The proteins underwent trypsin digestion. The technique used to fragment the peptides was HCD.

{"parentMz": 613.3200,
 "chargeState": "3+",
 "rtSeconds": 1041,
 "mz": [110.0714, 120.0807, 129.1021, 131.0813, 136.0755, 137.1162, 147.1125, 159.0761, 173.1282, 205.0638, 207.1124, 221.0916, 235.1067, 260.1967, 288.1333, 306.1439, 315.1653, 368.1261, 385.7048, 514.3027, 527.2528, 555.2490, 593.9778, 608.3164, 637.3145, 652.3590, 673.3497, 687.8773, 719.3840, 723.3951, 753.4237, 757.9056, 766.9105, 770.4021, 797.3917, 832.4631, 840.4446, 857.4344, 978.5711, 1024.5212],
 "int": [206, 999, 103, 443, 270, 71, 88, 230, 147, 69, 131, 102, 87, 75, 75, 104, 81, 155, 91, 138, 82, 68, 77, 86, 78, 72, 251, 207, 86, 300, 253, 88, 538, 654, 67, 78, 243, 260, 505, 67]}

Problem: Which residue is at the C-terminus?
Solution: Residue: lysine (K).

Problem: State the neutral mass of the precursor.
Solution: The expression (m/z − 1.00728) × 3 evaluates to 1836.938 Da.

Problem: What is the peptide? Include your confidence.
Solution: SAFSAATSHPKPTTGHIK (confidence 99%)

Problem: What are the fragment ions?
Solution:
147.1125 y1
260.1967 y2
753.4237 y7
978.5711 y9
652.3590 y12^2+
687.8773 y13^2+
723.3951 y14^2+
766.9105 y15^2+
840.4446 y16^2+
159.0761 b2
306.1439 b3
129.1021 y1-H2O
757.9056 y15-H2O^2+
288.1333 b3-H2O
131.0813 a2
207.1124 int(FS-CO)
235.1067 int(FS)
110.0714 immonium H
120.0807 immonium F